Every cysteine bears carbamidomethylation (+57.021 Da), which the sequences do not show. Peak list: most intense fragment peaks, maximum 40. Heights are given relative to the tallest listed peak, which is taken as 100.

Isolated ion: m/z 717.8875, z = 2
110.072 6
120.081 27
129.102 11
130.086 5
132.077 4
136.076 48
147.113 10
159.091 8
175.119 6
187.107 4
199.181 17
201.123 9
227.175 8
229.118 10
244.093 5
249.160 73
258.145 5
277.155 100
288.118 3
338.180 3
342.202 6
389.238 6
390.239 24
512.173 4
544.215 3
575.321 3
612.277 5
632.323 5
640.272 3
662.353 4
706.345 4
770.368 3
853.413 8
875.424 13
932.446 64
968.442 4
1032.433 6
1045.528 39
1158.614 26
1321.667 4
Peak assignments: 147.11 is y1, 389.24 is y3, 632.32 is y5, 875.42 is y7, 932.45 is y8, 1045.53 is y9, 1158.61 is y10, 1321.67 is y11, 277.16 is b2, 390.24 is b3, 129.10 is y1-H2O, 130.09 is y1-NH3, 258.15 is y2-H2O, 249.16 is a2, 199.18 is internal LL-CO, 227.18 is internal LL, 244.09 is internal NE, 136.08 is immonium Y, 159.09 is immonium W
Suggested sequence: IYLLGGWNEIEK
ID confidence: almost certain
Mods: none
Precursor error: +3.5 ppm
Explained intensity: 79%
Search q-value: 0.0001
Precursor neutral mass: 1433.760 Da
Residues whose order the peaks leave open: G6-W7, N8-E9, I10-E11

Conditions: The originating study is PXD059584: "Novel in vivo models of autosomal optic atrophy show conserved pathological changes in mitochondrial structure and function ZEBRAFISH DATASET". Organism(s): Danio rerio. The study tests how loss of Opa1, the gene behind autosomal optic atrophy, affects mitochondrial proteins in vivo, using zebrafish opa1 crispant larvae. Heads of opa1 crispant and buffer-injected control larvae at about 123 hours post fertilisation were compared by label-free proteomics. Sample details: material: larval heads. Proteolytic enzyme: trypsin. The instrument used was Q Exactive. The software merged each recognised isotope cluster into one peak at charge 1.